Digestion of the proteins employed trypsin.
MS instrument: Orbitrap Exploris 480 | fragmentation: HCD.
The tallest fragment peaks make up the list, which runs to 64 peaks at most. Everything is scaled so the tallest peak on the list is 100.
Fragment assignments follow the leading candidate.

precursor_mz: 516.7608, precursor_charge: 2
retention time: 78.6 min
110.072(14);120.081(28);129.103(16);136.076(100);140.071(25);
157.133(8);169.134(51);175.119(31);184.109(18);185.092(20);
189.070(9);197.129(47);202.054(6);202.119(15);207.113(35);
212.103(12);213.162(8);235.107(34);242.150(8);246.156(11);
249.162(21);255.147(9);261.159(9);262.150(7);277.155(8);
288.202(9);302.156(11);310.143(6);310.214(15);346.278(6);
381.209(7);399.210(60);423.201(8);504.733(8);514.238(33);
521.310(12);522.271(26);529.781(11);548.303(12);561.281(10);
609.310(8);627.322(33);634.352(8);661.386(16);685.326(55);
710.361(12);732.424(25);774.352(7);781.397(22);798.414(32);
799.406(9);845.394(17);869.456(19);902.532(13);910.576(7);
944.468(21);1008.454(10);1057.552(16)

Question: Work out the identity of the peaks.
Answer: imm(F) at 120.081, imm(Y) at 136.076, y1 at 175.119, a2 at 207.113, b2 at 235.107, y2 at 246.156, y4 at 522.271, y5 at 685.326, y6-NH3 at 781.397, y6 at 798.414, y7 at 869.456

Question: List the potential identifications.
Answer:
1. YAIYFEAR [99%]
Probable co-eluting peptide: QTPVLYAM[Oxidation]LDHSR, charge 3, m/z 516.26; its peaks: y2 at 262.150, y3 at 399.210, y4 at 514.238, y5 at 627.322, y6 at 774.352, y7 at 845.394, y8 at 1008.454